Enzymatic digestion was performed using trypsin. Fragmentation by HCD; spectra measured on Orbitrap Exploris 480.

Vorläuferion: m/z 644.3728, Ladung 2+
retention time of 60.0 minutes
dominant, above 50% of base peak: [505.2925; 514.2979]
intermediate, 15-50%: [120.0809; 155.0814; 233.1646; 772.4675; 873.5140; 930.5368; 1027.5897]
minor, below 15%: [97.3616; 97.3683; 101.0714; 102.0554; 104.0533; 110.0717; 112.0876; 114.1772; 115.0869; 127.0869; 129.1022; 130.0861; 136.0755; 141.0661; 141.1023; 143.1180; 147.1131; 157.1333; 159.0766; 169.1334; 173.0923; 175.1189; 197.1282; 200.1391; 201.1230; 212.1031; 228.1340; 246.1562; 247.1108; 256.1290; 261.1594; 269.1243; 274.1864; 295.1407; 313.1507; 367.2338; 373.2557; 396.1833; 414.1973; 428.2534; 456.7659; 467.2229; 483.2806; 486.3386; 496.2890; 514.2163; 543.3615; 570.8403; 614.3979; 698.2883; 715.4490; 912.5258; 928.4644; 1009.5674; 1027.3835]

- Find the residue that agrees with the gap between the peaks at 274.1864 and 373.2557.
  The spacing comes out at 99.0693. That corresponds to valine (V), residue mass 99.0684.

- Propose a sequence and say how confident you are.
  1. FLPGTGTAGLVVR (99%)

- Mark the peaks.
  {"112.0876": "imm(R-NH3)", "120.0809": "imm(F)", "127.0869": "int(PG-CO)", "141.0661": "int(GT-H2O)", "155.0814": "int(PG)", "159.0766": "int(GT)", "173.0923": "int(TA)", "175.1189": "y1", "233.1646": "a2", "256.1290": "int(PGT)", "261.1594": "b2", "274.1864": "y2", "313.1507": "int(PGTG)", "373.2557": "y3", "414.1973": "int(PGTGT)", "428.2534": "y9-H2O++", "456.7659": "y10-H2O++", "486.3386": "y4", "505.2925": "y11-H2O++", "514.2979": "y11++", "543.3615": "y5", "570.8403": "y12++", "614.3979": "y6", "715.4490": "y7", "772.4675": "y8", "873.5140": "y9", "912.5258": "y10-H2O", "930.5368": "y10", "1027.5897": "y11"}

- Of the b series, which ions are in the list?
  b2.

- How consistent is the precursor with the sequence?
  Theoretical m/z = 644.3746, thus error = -2.8 ppm.

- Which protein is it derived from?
  Ubiquinone biosynthesis hydroxylase, UbiH/UbiF/VisC/COQ6 family (Pden_3942, A1B914), residues 135 to 147.